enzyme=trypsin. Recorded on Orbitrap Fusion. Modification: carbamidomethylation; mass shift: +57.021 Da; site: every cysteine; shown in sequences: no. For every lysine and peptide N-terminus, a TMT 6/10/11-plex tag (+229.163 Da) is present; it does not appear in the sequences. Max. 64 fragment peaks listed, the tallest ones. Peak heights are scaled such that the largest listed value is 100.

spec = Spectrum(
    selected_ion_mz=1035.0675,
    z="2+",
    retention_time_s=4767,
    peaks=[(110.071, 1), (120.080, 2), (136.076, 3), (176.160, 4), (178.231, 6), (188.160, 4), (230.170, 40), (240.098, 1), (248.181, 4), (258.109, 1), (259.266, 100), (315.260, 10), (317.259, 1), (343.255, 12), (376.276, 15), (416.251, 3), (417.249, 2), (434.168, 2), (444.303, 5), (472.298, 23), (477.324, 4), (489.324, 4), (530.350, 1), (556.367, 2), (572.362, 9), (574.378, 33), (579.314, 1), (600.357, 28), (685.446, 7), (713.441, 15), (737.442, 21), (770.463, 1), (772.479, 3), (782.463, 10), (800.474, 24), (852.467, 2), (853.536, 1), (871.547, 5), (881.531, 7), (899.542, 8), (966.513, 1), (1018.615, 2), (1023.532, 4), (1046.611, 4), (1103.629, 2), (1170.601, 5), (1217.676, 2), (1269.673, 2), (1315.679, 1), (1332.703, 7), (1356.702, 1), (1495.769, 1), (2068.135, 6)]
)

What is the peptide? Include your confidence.
LEQLSVFGNDYPTK
Chance of being right: 99%

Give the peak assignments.
mz,ion
376.276,y(1) +K
477.324,y(2) +T
574.378,y(3) +P
737.442,y(4) +Y
852.467,y(5) +D
966.513,y(6) +N
1023.532,y(7) +G
1170.601,y(8) +F
1269.673,y(9) +V
1356.702,y(10) +S
343.255,b(1) +L
472.298,b(2) +E
600.357,b(3) +Q
713.441,b(4) +L
800.474,b(5) +S
899.542,b(6) +V
1046.611,b(7) +F
1103.629,b(8) +G
1217.676,b(9) +N
1332.703,b(10) +D
1495.769,b(11) +Y
556.367,y(3)-H2O
782.463,b(5)-H2O
881.531,b(6)-H2O
1315.679,b(10)-NH3
315.260,a(1)
444.303,a(2)
572.362,a(3)
685.446,a(4)
772.479,a(5)
871.547,a(6)
1018.615,a(7)
240.098,int(EQ-H2O)
258.109,int(EQ)
434.168,int(FGND)
120.080,immonium F
136.076,immonium Y
230.170,tag ion